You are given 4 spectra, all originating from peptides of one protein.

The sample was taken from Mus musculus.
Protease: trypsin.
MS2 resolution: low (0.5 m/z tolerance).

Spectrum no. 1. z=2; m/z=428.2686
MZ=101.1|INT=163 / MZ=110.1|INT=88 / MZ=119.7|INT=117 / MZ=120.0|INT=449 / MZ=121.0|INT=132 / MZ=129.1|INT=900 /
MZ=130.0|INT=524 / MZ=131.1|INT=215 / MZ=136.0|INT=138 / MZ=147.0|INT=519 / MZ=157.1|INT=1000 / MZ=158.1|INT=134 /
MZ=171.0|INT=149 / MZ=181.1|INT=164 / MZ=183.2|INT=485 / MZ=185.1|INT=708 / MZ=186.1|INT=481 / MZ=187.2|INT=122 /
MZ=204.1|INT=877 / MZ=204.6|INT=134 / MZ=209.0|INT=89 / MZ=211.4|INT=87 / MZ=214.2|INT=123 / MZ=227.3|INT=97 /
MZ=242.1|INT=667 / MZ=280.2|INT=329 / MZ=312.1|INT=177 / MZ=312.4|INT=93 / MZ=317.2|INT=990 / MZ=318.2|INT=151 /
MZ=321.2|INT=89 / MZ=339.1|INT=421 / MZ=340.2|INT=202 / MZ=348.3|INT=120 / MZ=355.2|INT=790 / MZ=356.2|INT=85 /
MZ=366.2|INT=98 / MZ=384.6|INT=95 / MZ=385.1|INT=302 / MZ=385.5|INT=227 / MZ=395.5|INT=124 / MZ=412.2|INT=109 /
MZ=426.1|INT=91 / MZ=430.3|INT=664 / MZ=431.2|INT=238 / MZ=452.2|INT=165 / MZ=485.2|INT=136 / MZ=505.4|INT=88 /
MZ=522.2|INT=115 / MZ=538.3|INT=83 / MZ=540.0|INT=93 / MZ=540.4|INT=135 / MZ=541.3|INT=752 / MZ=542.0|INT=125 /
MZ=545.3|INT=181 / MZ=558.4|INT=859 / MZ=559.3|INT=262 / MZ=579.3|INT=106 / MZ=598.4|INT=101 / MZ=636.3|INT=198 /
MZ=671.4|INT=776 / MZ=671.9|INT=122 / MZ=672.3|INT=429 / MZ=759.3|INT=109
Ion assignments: 129.1: y(1)-H2O, 147.0: y(1), 157.1: a(2), 185.1: b(2), 204.1: y(2), 280.2: b(3)-H2O or y(5)++, 317.2: y(3), 385.1: y(7)++, 430.3: y(4), 431.2: y(4) M+1, 558.4: y(5), 559.3: y(5) M+1, 671.4: y(6)
Putative IDs: {"SPLQLLGK": "confident, 99%"}

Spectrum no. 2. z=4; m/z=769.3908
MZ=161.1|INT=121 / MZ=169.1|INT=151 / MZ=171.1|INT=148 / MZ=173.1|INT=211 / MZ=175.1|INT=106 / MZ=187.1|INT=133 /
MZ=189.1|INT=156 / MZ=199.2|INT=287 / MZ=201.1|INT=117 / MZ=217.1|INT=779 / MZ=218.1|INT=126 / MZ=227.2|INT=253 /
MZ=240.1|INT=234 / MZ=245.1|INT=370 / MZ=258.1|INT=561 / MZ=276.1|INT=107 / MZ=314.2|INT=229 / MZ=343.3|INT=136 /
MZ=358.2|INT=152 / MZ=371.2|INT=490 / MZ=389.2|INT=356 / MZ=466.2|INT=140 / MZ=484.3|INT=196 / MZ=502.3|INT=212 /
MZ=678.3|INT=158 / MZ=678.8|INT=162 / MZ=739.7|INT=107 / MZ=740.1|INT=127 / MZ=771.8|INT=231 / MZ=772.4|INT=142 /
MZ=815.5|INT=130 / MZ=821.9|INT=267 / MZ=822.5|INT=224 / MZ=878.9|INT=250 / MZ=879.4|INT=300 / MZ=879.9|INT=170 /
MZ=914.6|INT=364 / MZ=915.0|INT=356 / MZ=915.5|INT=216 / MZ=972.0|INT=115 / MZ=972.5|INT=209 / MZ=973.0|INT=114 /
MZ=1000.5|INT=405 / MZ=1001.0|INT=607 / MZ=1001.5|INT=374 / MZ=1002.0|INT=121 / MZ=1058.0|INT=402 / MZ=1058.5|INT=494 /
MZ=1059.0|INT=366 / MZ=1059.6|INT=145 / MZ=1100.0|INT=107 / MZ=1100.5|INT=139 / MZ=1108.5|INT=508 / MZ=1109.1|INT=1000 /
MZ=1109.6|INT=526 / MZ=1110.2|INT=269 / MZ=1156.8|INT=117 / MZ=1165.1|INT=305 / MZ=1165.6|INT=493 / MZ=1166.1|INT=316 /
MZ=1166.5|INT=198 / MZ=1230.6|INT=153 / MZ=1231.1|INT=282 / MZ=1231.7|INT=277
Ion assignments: 161.1: a(2), 171.1: b(2)-H2O, 175.1: y(1), 189.1: b(2), 258.1: b(3)-H2O, 276.1: b(3), 371.2: b(4)-H2O or y(3)-NH3, 389.2: b(4), 484.3: b(5)-H2O, 502.3: b(5), 739.7: y(20)+++, 821.9: y(14)++, 879.4: y(15)++, 914.6: y(16)++, 972.0: y(17)++, 1000.5: y(18)++, 1058.0: y(19)++, 1108.5: y(20)++, 1165.1: y(21)++, 1231.1: y(22)++
Putative IDs: {"STSIIIMLTDGDANTGESRPEKIQENVR": "confident, 99%"}

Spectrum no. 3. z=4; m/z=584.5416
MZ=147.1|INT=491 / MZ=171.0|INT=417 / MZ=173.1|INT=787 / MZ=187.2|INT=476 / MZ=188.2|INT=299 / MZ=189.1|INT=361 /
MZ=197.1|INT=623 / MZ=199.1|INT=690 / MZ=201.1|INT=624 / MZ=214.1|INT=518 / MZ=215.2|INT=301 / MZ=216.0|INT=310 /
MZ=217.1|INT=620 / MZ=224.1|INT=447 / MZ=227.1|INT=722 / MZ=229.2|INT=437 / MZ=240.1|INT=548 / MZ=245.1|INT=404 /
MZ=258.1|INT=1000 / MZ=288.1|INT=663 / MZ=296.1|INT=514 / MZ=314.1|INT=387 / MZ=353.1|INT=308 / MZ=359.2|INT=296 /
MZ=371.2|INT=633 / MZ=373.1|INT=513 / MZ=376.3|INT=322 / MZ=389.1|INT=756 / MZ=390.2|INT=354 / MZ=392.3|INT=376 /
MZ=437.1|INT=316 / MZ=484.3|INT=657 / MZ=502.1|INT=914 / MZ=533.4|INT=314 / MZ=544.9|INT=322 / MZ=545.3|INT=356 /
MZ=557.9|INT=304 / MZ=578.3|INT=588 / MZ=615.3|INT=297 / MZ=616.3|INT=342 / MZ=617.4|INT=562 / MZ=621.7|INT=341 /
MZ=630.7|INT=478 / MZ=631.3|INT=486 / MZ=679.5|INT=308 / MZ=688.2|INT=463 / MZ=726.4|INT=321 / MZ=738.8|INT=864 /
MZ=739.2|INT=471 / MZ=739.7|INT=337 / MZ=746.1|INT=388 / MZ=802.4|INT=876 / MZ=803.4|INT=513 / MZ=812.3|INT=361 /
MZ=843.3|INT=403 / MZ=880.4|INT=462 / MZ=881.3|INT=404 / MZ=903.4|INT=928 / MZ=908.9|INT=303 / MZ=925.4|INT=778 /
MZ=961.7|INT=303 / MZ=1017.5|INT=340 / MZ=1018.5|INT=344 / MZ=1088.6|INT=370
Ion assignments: 147.1: y(1), 189.1: b(2), 373.1: y(3), 389.1: b(4), 502.1: b(5), 615.3: b(6), 616.3: y(5), 630.7: y(12)++, 688.2: y(13)++, 738.8: y(14)++, 802.4: y(7), 803.4: y(7) M+1, 903.4: y(8), 1017.5: y(9), 1088.6: y(10)
Putative IDs: {"STSIIIMLTDGDANTGESRPEK": "confident, 99%"}

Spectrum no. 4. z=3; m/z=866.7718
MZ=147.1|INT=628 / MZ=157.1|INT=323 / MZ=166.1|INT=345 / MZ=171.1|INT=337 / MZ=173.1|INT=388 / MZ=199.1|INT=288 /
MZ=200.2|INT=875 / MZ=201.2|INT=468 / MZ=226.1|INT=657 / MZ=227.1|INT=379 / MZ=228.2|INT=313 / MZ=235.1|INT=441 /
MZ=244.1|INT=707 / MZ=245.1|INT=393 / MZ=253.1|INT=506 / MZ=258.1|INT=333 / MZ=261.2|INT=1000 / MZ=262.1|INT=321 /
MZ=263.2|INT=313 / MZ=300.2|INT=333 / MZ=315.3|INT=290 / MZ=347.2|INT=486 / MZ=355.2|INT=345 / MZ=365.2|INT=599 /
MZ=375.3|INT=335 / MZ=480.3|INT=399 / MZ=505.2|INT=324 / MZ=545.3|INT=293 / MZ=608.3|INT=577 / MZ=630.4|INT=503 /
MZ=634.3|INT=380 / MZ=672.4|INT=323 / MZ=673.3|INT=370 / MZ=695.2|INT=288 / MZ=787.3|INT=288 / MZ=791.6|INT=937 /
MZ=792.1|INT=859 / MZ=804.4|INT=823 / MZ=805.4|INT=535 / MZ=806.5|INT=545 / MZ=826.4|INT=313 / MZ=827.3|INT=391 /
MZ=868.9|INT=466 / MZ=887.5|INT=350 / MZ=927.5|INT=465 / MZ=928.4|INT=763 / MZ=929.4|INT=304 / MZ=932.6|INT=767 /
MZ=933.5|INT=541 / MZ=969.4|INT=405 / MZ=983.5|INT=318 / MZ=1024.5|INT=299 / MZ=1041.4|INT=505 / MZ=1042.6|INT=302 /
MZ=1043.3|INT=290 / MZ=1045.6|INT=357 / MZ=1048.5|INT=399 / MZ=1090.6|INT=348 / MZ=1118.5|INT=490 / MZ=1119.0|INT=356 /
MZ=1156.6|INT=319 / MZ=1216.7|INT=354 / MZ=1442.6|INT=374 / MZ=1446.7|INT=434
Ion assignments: 147.1: y(1), 200.2: a(2), 261.2: y(2), 347.2: b(3)-H2O, 365.2: b(3), 480.3: b(4), 505.2: y(4), 608.3: y(11)++ or b(5), 634.3: y(5), 695.2: b(6), 787.3: y(7)-NH3, 804.4: y(7), 805.4: y(7) M+1, 826.4: b(7), 887.5: y(16)++, 927.5: b(8), 932.6: y(8), 933.5: y(8) M+1, 983.5: b(18)++, 1024.5: b(9)-NH3, 1041.4: b(9), 1042.6: b(9) M+1, 1045.6: y(9)
Putative IDs: {"NIHDQSMTNINDGLLKGIEMLNK": "confident, 99%"}

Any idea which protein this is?
Inter-alpha-trypsin inhibitor heavy chain H3 (Itih3, Q61704).

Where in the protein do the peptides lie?
SPLQLLGK (25-32), NIHDQSMTNINDGLLKGIEMLNK (353-375), STSIIIMLTDGDANTGESRPEK (386-407), STSIIIMLTDGDANTGESRPEKIQENVR (386-413).

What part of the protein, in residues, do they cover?
59 of its 889 residues (7%).